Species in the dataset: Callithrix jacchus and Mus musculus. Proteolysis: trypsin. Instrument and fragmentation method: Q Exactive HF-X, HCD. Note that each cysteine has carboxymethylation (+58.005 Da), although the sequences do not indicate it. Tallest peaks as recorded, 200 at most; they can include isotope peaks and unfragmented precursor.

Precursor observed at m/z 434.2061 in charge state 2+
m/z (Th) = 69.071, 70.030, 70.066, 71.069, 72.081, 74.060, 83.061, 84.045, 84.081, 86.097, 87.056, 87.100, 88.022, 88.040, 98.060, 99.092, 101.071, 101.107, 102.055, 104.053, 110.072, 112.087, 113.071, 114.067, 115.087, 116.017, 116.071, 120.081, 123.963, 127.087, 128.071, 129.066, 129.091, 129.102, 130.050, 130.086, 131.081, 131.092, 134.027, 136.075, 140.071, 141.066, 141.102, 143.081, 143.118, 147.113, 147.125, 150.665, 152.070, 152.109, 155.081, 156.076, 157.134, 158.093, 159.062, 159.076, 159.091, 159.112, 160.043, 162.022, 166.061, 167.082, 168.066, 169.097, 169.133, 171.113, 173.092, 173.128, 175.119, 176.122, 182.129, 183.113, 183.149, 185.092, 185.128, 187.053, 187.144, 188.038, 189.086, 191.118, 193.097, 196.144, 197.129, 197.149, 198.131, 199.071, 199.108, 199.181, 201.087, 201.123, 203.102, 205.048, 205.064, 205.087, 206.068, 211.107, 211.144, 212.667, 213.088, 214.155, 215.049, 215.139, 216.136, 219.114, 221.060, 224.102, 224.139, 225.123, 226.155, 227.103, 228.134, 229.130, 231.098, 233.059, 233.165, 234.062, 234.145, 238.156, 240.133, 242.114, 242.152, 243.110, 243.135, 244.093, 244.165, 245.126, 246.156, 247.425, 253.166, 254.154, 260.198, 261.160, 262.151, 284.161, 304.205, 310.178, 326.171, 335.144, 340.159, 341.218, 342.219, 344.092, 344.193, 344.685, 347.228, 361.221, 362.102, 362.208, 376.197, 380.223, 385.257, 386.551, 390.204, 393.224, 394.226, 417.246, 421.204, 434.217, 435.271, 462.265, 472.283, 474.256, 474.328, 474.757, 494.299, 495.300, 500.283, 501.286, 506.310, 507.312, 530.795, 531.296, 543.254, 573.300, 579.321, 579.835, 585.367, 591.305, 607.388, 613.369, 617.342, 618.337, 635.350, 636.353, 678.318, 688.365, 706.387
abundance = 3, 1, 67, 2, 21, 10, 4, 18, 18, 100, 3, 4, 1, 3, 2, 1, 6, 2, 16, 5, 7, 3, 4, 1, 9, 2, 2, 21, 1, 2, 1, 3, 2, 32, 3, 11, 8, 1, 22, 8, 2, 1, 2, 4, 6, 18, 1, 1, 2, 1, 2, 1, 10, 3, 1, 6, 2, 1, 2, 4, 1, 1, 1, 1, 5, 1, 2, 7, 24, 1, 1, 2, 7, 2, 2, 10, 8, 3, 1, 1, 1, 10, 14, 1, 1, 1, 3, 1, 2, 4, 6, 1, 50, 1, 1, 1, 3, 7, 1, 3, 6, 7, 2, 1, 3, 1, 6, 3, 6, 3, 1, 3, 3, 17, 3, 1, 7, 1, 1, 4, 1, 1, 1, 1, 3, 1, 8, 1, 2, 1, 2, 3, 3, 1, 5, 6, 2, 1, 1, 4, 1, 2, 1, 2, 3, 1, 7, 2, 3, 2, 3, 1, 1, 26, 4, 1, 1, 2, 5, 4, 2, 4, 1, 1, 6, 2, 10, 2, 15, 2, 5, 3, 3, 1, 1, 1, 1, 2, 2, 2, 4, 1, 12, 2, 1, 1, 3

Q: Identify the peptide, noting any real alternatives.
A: CAEIFAR
Estimated confidence: 99%

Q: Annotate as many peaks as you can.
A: 175.119 (y(1)) | 246.156 (y(2)) | 393.224 (y(3)) | 506.310 (y(4)) | 635.350 (y(5)) | 706.387 (y(6)) | 233.059 (b(2)) | 362.102 (b(3)) | 158.093 (y(1)-17) | 229.130 (y(2)-17) | 376.197 (y(3)-17) | 617.342 (y(5)-18) | 215.049 (b(2)-18) | 344.092 (b(3)-18) | 134.027 (a(1)) | 205.064 (a(2)) | 390.204 (EIF internal) | 84.045 (imm(E-18)) | 86.097 (imm(L/I)) | 102.055 (imm(E)) | 112.087 (imm(R-17)) | 120.081 (imm(F)) | 87.100 (imm(L/I) isotope) | 176.122 (y(1) isotope) | 206.068 (a(2) isotope) | 234.062 (b(2) isotope) | 394.226 (y(3) isotope) | 507.312 (y(4) isotope) | 636.353 (y(5) isotope)

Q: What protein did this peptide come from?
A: Phenylalanine--tRNA ligase beta subunit (FARSB, F7HYR5, Callithrix jacchus), residues 548 to 554.

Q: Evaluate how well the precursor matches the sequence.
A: Using the theoretical m/z of 434.2051, one obtains an error of +2.3 ppm.

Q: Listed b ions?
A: b2 and b3.

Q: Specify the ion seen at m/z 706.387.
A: m/z 706.387 represents y(6), namely the last 6 residues (AEIFAR), charge 1+.